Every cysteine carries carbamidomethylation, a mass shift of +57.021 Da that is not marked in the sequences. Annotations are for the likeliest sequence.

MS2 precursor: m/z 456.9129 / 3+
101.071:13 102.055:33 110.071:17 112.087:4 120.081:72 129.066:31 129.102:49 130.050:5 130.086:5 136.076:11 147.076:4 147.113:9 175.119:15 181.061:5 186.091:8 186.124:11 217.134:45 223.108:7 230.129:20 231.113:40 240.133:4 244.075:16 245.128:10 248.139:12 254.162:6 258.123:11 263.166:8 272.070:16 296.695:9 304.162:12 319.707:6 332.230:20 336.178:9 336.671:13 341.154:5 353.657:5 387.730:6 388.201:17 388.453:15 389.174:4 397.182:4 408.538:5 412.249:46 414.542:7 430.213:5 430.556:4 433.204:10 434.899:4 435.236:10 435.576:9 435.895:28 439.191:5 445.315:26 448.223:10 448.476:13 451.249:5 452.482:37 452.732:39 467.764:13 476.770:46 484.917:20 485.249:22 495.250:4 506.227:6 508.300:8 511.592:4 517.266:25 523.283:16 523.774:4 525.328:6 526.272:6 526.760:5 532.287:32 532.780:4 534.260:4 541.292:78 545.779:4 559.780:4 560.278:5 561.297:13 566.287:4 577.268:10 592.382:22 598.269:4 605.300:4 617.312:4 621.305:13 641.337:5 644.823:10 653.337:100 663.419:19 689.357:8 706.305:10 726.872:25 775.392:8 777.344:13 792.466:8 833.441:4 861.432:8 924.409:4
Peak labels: y1 at 147.11, y3 at 332.23, y4 at 445.32, y5 at 592.38, y5 2+ at 296.70, y6 at 663.42, y7 at 792.47, b4 at 506.23, b5 at 577.27, b6 at 706.31, b6 2+ at 353.66, b7 at 777.34, b7 2+ at 389.17, b8 at 924.41, y1-H2O at 129.10, y1-NH3 at 130.09, y7-H2O 2+ at 387.73, b2-H2O at 258.12, a2 at 248.14, precursor-CH4SO 3+ at 435.58, imm E at 102.06, imm F at 120.08
Call: M[Oxidation]KETAEAFLGKK (very strong)
Share of listed intensity explained: 24%; Backbone bonds with an ion: 7 of 11; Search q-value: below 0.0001; Stretches of unproven order: M1-T4, G10-K11

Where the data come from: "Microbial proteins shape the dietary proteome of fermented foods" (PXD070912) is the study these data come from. Sample conditions: material: tempeh; extract: SDS lysate, S-Trap tryptic peptides. Cleaved with trypsin. The peptide ions were fragmented by HCD; the mass spectrometer was Orbitrap Exploris 480.